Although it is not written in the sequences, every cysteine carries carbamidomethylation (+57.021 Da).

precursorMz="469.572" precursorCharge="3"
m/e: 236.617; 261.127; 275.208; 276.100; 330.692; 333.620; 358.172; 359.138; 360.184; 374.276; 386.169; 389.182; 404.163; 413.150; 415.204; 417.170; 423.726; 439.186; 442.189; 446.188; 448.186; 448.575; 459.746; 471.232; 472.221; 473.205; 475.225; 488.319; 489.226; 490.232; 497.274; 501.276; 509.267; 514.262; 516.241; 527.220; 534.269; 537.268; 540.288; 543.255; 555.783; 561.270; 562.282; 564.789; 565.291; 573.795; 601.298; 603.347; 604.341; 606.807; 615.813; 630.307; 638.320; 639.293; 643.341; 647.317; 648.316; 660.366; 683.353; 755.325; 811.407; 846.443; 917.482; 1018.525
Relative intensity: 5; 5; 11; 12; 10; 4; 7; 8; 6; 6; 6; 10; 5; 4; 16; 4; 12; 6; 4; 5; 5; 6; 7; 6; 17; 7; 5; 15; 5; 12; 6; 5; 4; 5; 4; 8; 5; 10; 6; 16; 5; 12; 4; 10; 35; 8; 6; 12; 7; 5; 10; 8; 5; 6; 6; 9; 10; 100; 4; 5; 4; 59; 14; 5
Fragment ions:
- b2, 261.13
- y2, 275.21
- int(M(+15.99)Q), 276.10
- y6²⁺, 330.69
- y3, 374.28
- int(GDNV), 386.17
- b3, 389.18
- y7²⁺, 423.73
- int(M(+15.99)QTA), 448.19
- b4-H2O, 472.22
- b4-NH3, 473.21
- y4, 488.32
- b4, 490.23
- b5-CH4SO, 497.27
- b5-H2O, 543.26
- b5, 561.27
- y10-H2O²⁺, 564.79
- y10-NH3²⁺, 565.29
- y10²⁺, 573.80
- y5, 603.35
- y11-H2O²⁺, 638.32
- y6-NH3, 643.34
- y11²⁺, 647.32
- y6, 660.37
- b6-CH4SO, 683.35
- y7, 846.44
- y8, 917.48
- y9, 1018.53
Sequence: LM(+15.99)QTAWGDNVKK
Estimated confidence: almost certain, 99%
Close rivals: n/a
Mods: oxidation on M2
Molecular formula: C61H99N17O19S
Theoretical neutral mass: 1405.7024 Da
Share of listed intensity explained: 66%
Bonds covered: 10 of 11
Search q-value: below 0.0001

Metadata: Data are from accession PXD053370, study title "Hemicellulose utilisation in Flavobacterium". The sample analysed here came from Flavobacterium sp. F52. Whole-cell proteomics of Flavobacterium strains grown on xyloglucan versus glucose as sole carbon source to identify the machinery for xyloglucan utilisation. Triplicate cultures were compared by label-free quantification, revealing an induced polysaccharide utilisation locus (XyGUL). Recorded for this sample: strain: DSM2064 (UW101); material: whole cells; medium: minimal A medium with xyloglucan. Protein cleavage by trypsin. Mass spectrometer: Orbitrap Fusion.